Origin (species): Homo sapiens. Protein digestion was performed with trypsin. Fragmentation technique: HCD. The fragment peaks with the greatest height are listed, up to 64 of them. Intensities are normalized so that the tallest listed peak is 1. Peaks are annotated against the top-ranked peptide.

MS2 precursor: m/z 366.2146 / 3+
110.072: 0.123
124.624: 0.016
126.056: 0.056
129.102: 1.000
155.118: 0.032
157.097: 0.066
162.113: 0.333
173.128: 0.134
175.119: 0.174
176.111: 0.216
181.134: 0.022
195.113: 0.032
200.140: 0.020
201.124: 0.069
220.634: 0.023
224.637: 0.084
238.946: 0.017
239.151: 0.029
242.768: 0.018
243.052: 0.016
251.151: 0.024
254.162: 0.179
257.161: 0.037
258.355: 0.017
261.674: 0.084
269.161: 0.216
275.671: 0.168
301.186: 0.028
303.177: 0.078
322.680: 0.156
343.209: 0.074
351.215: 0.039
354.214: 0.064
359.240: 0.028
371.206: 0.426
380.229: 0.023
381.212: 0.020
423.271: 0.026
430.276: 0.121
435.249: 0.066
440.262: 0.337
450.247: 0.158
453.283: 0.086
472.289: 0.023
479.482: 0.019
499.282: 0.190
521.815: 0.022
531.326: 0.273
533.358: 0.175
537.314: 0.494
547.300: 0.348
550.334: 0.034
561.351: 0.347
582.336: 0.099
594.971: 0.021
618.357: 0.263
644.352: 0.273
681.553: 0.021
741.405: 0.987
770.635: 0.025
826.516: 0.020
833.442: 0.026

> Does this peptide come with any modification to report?
No modifications to list.

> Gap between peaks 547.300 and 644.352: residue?
Taking the difference yields 97.052, in agreement with proline (P), residue mass 97.053.

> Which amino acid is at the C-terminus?
Arginine [R].

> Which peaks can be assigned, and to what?
175.119 → y1 +R
303.177 → y2 +Q
450.247 → y3 +F
547.300 → y4 +P
644.352 → y5 +P
322.680 → y5(2+)
741.405 → y6 +P
371.206 → y6(2+)
435.249 → y7(2+) +K
499.282 → y9(2+) +GA
157.097 → b2 +VG
453.283 → b5 +AKP
550.334 → b6 +P
275.671 → b6(2+)
129.102 → a2
200.140 → a3
195.113 → PP internal
257.161 → GAK internal
354.214 → GAKP internal

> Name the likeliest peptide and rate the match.
VGAKPPPFQR - 0.99

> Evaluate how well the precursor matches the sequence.
From the calculated m/z, 366.2136, an error of +2.8 ppm follows.

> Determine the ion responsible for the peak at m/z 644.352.
m/z 644.352 = y5; the last 5 residues (PPFQR), charge 1+.

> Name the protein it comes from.
Rho GTPase-activating protein SYDE2 (SYDE2, Q5VT97), residues 92 to 101.

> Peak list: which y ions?
y1, y2, y3, y4, y5, y6, y7 and y9.